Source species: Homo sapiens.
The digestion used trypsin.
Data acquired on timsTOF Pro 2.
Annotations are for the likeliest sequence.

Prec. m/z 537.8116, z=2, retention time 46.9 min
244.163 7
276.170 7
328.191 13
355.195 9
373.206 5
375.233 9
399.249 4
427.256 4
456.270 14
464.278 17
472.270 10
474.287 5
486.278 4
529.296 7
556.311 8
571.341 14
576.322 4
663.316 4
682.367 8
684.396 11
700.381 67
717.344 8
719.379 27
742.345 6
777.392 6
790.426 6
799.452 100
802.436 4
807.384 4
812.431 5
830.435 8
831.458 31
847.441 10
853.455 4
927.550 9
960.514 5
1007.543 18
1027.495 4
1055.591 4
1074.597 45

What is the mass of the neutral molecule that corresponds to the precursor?
The calculation (m/z − 1.00728) × 2 returns 1073.609 Da.

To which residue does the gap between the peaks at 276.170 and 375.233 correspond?
They sit 99.063 apart, and that matches valine (V) (residue mass 99.068).

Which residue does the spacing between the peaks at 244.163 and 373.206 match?
The difference is 129.043, which corresponds to glutamate (E), residue mass 129.043.

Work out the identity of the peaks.
mz,ion
244.16,y2+
276.17,b2+
355.20,y3-H2O+
373.21,y3+
375.23,b3+
427.26,internal VEVV
464.28,y8++
472.27,y4+
486.28,b4-H2O+
529.30,prec-NH3++
571.34,y5+
682.37,y6-H2O+
684.40,b6-H2O+
700.38,y6+
799.45,y7+
831.46,b7+
927.55,y8+

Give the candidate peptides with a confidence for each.
FKVEVVEPK, probability 99%

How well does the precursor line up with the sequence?
Calculation gives m/z 537.8133, hence an error of -3.2 ppm.

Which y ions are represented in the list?
y2, y3, y4, y5, y6, y7 and y8.

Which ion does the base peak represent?
Ion y7+ is the peak at m/z 799.452: the last 7 residues (VEVVEPK), charge 1+.